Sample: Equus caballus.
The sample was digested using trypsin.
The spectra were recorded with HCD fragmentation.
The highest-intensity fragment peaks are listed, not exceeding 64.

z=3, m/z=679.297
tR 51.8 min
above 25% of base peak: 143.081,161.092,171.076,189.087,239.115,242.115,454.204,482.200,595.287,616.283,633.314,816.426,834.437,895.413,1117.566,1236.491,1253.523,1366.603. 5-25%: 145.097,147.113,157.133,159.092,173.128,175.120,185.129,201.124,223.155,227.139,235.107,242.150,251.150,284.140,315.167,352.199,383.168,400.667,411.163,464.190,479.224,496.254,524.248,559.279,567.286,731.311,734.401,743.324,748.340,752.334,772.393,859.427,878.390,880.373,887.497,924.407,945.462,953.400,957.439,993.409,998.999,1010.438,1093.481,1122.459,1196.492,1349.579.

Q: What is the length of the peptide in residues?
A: 19 residues long.

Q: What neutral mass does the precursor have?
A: By the relation M = (m/z − 1.00728) × 3, M is 2034.869 Da.

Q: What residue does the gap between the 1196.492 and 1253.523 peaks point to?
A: The spacing comes out at 57.031. That corresponds to glycine (G), residue mass 57.021.

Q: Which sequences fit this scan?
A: {"STAGDTHLGGEDFDNRMVN": "very strong, 99%"}

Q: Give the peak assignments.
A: 633.314 = y(5); 748.340 = y(6); 895.413 = y(7); 1010.438 = y(8); 1196.492 = y(10); 1253.523 = y(11); 1366.603 = y(12); 752.334 = y(13)(2+); 924.407 = y(17)(2+); 189.087 = b(2); 616.283 = y(5)-NH3; 731.311 = y(6)-NH3; 878.390 = y(7)-NH3; 993.409 = y(8)-NH3; 1122.459 = y(9)-NH3; 1236.491 = y(11)-NH3; 1349.579 = y(12)-NH3; 743.324 = y(13)-H2O(2+); 880.373 = y(16)-NH3(2+); 171.076 = b(2)-H2O; 242.115 = b(3)-H2O; 161.092 = a(2); 223.155 = HL-CO internal; 239.115 = TH internal; 251.150 = HL internal; 352.199 = THL internal; 411.163 = GDTH internal

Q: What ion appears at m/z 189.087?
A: m/z 189.087 is identified as b(2), representing the first 2 residues (ST), charge 1+.

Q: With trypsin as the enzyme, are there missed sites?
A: 1, located after R16.

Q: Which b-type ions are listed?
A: b2.